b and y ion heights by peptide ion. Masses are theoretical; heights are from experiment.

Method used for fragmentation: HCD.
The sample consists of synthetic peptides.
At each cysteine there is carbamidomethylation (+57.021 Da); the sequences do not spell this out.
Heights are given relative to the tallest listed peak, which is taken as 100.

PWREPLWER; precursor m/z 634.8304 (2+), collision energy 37
175.12 | 100 [y1]; 284.14 | 20 [b2]; 304.16 | 7 [y2]; 440.24 | 17 [b3]; 493.26 | 12 [y7^2];
569.28 | 30 [b4]; 586.30 | 17 [y8^2]; 666.34 | 8 [b5]; 700.38 | 80 [y5]; 779.42 | 29 [b6];
829.42 | 39 [y6]; 965.50 | 21 [b7]; 1094.54 | 20 [b8]

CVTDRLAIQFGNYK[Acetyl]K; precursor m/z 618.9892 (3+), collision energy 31
147.11 | 8 [y1]; 260.11 | 9 [b2]; 316.64 | 4 [b5^2]; 317.22 | 12 [y2]; 361.15 | 2 [b3];
373.19 | 10 [b6^2]; 399.71 | 4 [y6^2]; 408.71 | 11 [b7^2]; 465.25 | 2 [b8^2]; 480.28 | 8 [y3];
520.28 | 2 [y8^2]; 529.28 | 1 [b9^2]; 594.32 | 4 [y4]; 632.28 | 2 [b5]; 651.35 | 24 [y5];
690.39 | 4 [y11^2]; 745.37 | 7 [b6]; 747.91 | 4 [y12^2]; 798.41 | 100 [y6]; 816.40 | 32 [b7];
847.96 | 6 [y14^2]; 926.47 | 9 [y7]; 929.49 | 19 [b8]; 1039.56 | 5 [y8]; 1057.55 | 9 [b9]

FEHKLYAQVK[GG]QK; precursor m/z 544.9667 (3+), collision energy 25
147.11 | 14 [y1]; 275.17 | 7 [y2]; 277.12 | 20 [b2]; 445.23 | 21 [b7^2]; 509.26 | 24 [b8^2];
517.31 | 44 [y3]; 558.80 | 11 [b9^2]; 610.36 | 16 [y9^2]; 616.38 | 33 [y4]; 678.89 | 100 [y10^2];
743.41 | 15 [y11^2]; 743.89 | 11 [b11^2]; 744.44 | 22 [y5]; 815.47 | 11 [y6]; 818.42 | 6 [b6]

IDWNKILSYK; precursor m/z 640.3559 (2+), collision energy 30
147.11 | 31 [y1]; 229.12 | 24 [b2]; 310.18 | 25 [y2]; 397.21 | 60 [y3]; 415.20 | 4 [b3];
510.29 | 38 [y4]; 526.30 | 100 [y8^2]; 583.81 | 31 [y9^2]; 623.38 | 61 [y5]; 657.34 | 20 [b5];
770.42 | 13 [b6]; 865.51 | 52 [y7]; 883.50 | 13 [b7]; 970.54 | 4 [b8]; 1051.59 | 48 [y8];
1133.60 | 4 [b9]; 1166.62 | 52 [y9]

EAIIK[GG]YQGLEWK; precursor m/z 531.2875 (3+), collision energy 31
147.11 | 15 [y1]; 201.09 | 22 [b2]; 288.16 | 4 [y4^2]; 314.17 | 11 [b3]; 333.19 | 46 [y2];
380.70 | 2 [y6^2]; 427.26 | 3 [b4]; 462.23 | 20 [y3]; 575.32 | 15 [y4]; 583.30 | 39 [y8^2];
632.34 | 100 [y5]; 639.85 | 29 [y9^2]; 696.39 | 5 [y10^2]; 760.40 | 28 [y6]; 923.46 | 36 [y7];
1165.60 | 7 [y8]

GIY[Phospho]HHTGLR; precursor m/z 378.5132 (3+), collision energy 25
171.11 | 6 [b2]; 175.12 | 6 [y1]; 292.17 | 9 [y5^2]; 344.63 | 4 [b5^2]; 345.22 | 13 [y3];
360.70 | 14 [y6^2]; 395.16 | 1 [b6^2]; 414.14 | 2 [b3]; 446.27 | 25 [y4]; 482.21 | 100 [y7^2];
551.20 | 2 [b4]; 583.33 | 22 [y5]

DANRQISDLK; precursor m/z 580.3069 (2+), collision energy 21
147.11 | 10 [y1]; 260.20 | 84 [y2]; 375.22 | 1 [y3]; 450.71 | 4 [b8^2]; 462.26 | 4 [y4];
507.25 | 2 [b9^2]; 522.79 | 26 [y9^2]; 698.36 | 5 [b6]; 785.39 | 2 [b7]; 900.42 | 100 [b8];
1013.50 | 16 [b9]

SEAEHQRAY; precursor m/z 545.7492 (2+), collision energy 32
182.08 | 7 [y1]; 217.08 | 84 [b2]; 253.12 | 4 [y2]; 288.12 | 36 [b3]; 337.67 | 65 [y5^2];
402.19 | 13 [y6^2]; 409.22 | 23 [y3]; 417.16 | 7 [b4]; 419.69 | 42 [b7^2]; 437.71 | 85 [y7^2];
455.21 | 27 [b8^2]; 502.23 | 19 [y8^2]; 537.28 | 67 [y4]; 554.22 | 17 [b5]; 674.34 | 100 [y5];
682.28 | 8 [b6]; 803.38 | 51 [y6]; 838.38 | 5 [b7]; 874.42 | 94 [y7]; 909.42 | 2 [b8];
1003.46 | 2 [y8]

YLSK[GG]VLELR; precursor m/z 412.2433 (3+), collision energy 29
175.12 | 20 [y1]; 265.67 | 4 [y4^2]; 277.15 | 21 [b2]; 288.20 | 56 [y2]; 303.67 | 2 [b4^2];
315.20 | 2 [y5^2]; 364.19 | 8 [b3]; 417.25 | 63 [y3]; 436.27 | 6 [y6^2]; 479.79 | 10 [y7^2];
530.33 | 100 [y4]; 536.33 | 2 [y8^2]; 606.32 | 2 [b4]; 629.40 | 78 [y5]; 705.39 | 4 [b5];
871.54 | 3 [y6]; 958.57 | 3 [y7]

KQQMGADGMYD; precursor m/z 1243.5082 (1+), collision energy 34
257.16 | 38 [b2]; 297.11 | 28 [y2]; 385.22 | 55 [b3]; 516.26 | 62 [b4]; 573.28 | 24 [b5];
600.20 | 4 [y5]; 644.32 | 54 [b6]; 671.23 | 26 [y6]; 728.26 | 4 [y7]; 759.35 | 100 [b7];
816.37 | 19 [b8]; 859.30 | 19 [y8]; 947.41 | 42 [b9]; 987.35 | 9 [y9]; 1110.47 | 23 [b10];
1115.41 | 5 [y10]

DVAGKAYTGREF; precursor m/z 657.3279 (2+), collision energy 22
166.09 | 12 [y1]; 215.10 | 16 [b2]; 286.14 | 14 [b3]; 343.16 | 20 [b4]; 451.23 | 7 [y3];
471.26 | 20 [b5]; 486.25 | 14 [y8^2]; 508.25 | 17 [y4]; 510.27 | 15 [b10^2]; 514.76 | 40 [y9^2];
542.29 | 33 [b6]; 550.28 | 100 [y10^2]; 574.79 | 22 [b11^2]; 599.81 | 65 [y11^2]; 609.30 | 25 [y5];
705.36 | 11 [b7]; 772.36 | 50 [y6]; 806.40 | 8 [b8]; 843.40 | 97 [y7]; 863.43 | 7 [b9];
971.49 | 8 [y8]; 1028.52 | 17 [y9]; 1099.55 | 11 [y10]